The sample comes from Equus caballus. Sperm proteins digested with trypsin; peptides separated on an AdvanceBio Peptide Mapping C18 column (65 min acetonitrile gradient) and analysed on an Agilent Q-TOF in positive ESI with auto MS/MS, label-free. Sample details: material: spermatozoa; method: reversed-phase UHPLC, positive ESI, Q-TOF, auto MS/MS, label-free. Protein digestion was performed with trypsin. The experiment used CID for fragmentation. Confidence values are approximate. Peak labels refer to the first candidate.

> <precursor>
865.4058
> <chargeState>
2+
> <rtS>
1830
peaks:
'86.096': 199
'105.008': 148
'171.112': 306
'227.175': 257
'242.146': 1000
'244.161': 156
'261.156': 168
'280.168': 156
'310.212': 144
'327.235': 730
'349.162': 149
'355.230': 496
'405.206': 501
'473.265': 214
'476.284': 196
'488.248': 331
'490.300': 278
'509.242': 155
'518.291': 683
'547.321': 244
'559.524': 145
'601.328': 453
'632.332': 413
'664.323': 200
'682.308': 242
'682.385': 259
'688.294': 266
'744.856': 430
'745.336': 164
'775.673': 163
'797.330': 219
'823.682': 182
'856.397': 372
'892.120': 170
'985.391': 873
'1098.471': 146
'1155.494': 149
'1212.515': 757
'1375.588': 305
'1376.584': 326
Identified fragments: immonium L/I 86.096; b2 171.112; b3 242.146; a4 327.235; y3 349.162; b4 355.230; int(ALYG) 405.206; a5 490.300; b5 518.291; b7 632.332; y5 682.308; y12 2+ 688.294; y6 797.330; precursor-H2O 2+ 856.397; y8 985.391; y9 1098.471; y10 1155.494; y11 1212.515; y12 1375.588; y12 isotope 1376.584
Proposed peptide: GLALYGGLGMDFWCAR (confidence 99%)
Mods: none
Molecular formula: C79H116N20O20S2
Matched intensity: 66%
Bond coverage: 10 of 15
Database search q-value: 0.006
Source protein: Acrosin-binding protein (ACRBP, A0A9L0R2I4)
Neutral mass: 1728.797 Da
Order not fixed by the main ion series: G1-L2, G9-M10, F12-W13, C14-R16